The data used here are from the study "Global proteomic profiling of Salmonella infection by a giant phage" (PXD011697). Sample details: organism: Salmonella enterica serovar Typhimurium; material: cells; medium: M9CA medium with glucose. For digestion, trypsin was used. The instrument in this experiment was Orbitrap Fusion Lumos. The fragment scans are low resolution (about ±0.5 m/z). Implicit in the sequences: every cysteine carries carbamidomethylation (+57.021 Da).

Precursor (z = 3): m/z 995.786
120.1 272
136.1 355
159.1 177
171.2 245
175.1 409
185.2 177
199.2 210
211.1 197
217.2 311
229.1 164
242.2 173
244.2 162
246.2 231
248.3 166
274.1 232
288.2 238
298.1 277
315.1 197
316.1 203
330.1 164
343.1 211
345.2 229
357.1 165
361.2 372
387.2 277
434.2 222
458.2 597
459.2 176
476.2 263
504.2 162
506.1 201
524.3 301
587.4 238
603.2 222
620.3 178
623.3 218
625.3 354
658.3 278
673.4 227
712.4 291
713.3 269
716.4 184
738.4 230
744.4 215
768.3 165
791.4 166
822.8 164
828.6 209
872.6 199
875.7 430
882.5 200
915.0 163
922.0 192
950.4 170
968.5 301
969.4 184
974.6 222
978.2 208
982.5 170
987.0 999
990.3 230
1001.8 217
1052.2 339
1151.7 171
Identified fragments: y1 (175.1), y2 (288.2), y3 (387.2), y4 (524.3), y5 (625.3), y6 (738.4), y10++ (658.3), y13++ (822.8), y14++ (872.6), y15++ (922.0), y21+++ (875.7), b2 (217.2), b3 (274.1), b4 (361.2), b5 (458.2), b4-H2O (343.1), immonium F (120.1), immonium Y (136.1), immonium W (159.1), b5 13C (459.2)
Proposed sequence: TDGSPTYNFCVVVDDWDM(+15.99)EITHVIR
Match probability: 99%
Other contenders: none
Molecular formula: C130H193N33O44S2
Calculated mass: 2984.3321 Da
Matched intensity: 37%
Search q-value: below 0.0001
Observed mass: 2984.336 Da
Order not fixed by the main ion series: T1-D2, T6-C10, V13-D15, W16-E19